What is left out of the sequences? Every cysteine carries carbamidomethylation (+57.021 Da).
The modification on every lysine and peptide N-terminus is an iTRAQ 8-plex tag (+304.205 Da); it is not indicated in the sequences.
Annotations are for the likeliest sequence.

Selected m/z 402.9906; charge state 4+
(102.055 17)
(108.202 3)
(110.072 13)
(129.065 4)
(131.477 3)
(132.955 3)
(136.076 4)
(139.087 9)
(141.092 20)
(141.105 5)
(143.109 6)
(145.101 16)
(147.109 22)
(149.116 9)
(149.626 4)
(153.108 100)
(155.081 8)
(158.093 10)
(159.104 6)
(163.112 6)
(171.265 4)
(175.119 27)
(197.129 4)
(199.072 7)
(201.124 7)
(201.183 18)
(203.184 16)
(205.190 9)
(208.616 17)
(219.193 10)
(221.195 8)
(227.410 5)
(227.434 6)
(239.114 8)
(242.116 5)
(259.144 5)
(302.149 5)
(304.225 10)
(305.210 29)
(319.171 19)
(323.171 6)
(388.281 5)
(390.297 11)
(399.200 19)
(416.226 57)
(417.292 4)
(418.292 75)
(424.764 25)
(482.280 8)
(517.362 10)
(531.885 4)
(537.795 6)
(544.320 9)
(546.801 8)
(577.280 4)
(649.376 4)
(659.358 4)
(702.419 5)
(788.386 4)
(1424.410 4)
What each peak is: 102.055 is imm E, 158.093 is y1-NH3, 175.119 is y1, 208.616 is y4++, 242.116 is PGS internal, 302.149 is y3-NH3, 305.210 is cleaved tag, 319.171 is y3, 390.297 is a1, 399.200 is y4-NH3, 416.226 is y4, 418.292 is b1, 424.764 is y5++, 482.280 is y6++, 517.362 is b2, 537.795 is y7-H2O++, 546.801 is y7++
Hits: {"LVEDKPGSR": "99%"}
Modified residues: only the fixed ones | Molecular formula: C56[13C]14H121N19[15N]2O21 | Backbone bonds with an ion: 7 of 8 | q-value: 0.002

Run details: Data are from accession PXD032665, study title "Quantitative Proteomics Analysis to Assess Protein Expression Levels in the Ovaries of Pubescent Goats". Sample organism: Capra hircus. Recorded for this sample: strain: Anhui white goat; material: ovary; itraq mix: prepubertal and pubertal ovaries. Cleavage enzyme: trypsin. Analysis was carried out on Q Exactive HF.